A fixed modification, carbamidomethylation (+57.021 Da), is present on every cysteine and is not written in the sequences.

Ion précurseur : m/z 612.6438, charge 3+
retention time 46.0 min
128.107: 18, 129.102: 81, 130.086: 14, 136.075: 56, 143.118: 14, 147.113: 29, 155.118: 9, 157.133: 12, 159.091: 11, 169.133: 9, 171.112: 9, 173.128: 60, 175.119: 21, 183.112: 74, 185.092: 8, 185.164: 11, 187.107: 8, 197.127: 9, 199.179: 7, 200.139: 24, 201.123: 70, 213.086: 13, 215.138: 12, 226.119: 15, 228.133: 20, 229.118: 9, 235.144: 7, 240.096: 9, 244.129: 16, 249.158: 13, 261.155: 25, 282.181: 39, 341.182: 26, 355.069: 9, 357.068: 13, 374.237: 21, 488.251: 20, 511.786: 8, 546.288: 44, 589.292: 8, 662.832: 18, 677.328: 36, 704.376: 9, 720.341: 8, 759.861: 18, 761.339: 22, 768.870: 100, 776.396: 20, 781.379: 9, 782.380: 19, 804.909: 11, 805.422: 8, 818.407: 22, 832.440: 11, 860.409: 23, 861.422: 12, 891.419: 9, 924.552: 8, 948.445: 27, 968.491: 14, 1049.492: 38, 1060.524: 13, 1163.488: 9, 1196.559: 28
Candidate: VTVPDKFTGDVMGDLNK
How sure: 99%
Lower-ranked matches: none found
Calculated mass: 1834.9135 Da; Mass error: -2.1 ppm; Matched intensity: 71%; Bond coverage: 14 of 16; Order not fixed by the main ion series: V1-T2, G13-D14
Ions assigned: 129.102 y1-H2O; 130.086 y1-NH3; 147.113 y1; 169.133 int(VP-CO); 173.128 a2; 183.112 b2-H2O; 185.092 int(PD-CO); 197.127 int(VP); 200.139 int(LN-CO); 201.123 b2; 213.086 int(PD); 228.133 int(LN); 229.118 int(DL); 244.129 y2-NH3; 261.155 y2; 282.181 b3-H2O; 341.182 int(PDK); 374.237 y3; 488.251 int(PDKF); 546.288 y5; 662.832 y12^2+; 677.328 y6; 720.341 y13^2+; 759.861 y14-H2O^2+; 768.870 y14^2+; 776.396 y7; 818.407 y15^2+; 860.409 y16-NH3^2+; 891.419 y8; 948.445 y9; 1049.492 y10; 1060.524 b10; 1196.559 y11

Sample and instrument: Proteins were digested with trypsin.